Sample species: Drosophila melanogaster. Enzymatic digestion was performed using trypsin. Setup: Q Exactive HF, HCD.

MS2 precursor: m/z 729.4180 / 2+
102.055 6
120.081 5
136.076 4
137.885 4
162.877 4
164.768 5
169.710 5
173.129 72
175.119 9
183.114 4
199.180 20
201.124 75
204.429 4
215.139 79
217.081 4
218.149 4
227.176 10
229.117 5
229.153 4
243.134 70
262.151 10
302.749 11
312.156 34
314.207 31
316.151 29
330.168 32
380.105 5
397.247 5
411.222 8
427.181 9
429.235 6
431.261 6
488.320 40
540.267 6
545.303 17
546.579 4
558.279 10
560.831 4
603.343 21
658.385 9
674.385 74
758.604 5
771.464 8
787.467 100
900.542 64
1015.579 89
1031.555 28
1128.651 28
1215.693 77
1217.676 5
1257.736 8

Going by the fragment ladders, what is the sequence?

In neutral form, the 2+ precursor at m/z 729.4180 has a mass of 1456.821 Da.

y series from the C-terminal end, starting value H2O + H+ (19.018):
y1 175.119: +156.101 = R
y2 262.151: +87.032 = S
y4 488.320: +226.169 = perhaps L/I + L/I
y5 603.343: +115.023 = D
y6 674.385: +71.042 = A
y7 787.467: +113.082 = L/I
y8 900.542: +113.075 = L/I
y9 1015.579: +115.037 = D
y10 1128.651: +113.072 = L/I
y11 1215.693: +87.042 = S
From the final y ion to the full peptide (MH+): 242.14 = a gap, perhaps E + L/I, or K + N

b series from the N-terminal end, starting value H+ (1.007):
b2 243.134: +242.127 = a gap, perhaps E + L/I, or K + N
b3 330.168: +87.034 = S
b5 558.279: +228.111 = a gap, perhaps D + L/I, or E + V, or M + P

The steps fix {242.127}SLDLLAD{226.169}SR, where a mass stands for residues that they leave open. L = Leu or Ile.

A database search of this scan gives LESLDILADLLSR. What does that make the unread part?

242.127 Da is LE, whose residues add up to 242.127.
226.169 Da is LL, whose residues add up to 226.168.
Calculated mass 1456.814 Da; observed 1456.821 Da.

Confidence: firm, 99%
Fragment annotation:
102.055	imm. E
175.119	y1
199.180	int(IL-CO)
215.139	a2
217.081	int(ES)
227.176	int(IL)
229.117	int(LD)
243.134	b2
262.151	y2
312.156	b3-H2O
316.151	int(SLD)
330.168	b3
429.235	int(SLDI)
488.320	y4
540.267	b5-H2O
558.279	b5
603.343	y5
674.385	y6
787.467	y7
900.542	y8
1015.579	y9
1128.651	y10
1215.693	y11
Another precursor seems to contribute: TVLIMELINNVAK/2 at m/z 729.43, with b2 201.124, y2 218.149, b3 314.207, y4 431.261, y5 545.303, y6 658.385, y9 1031.555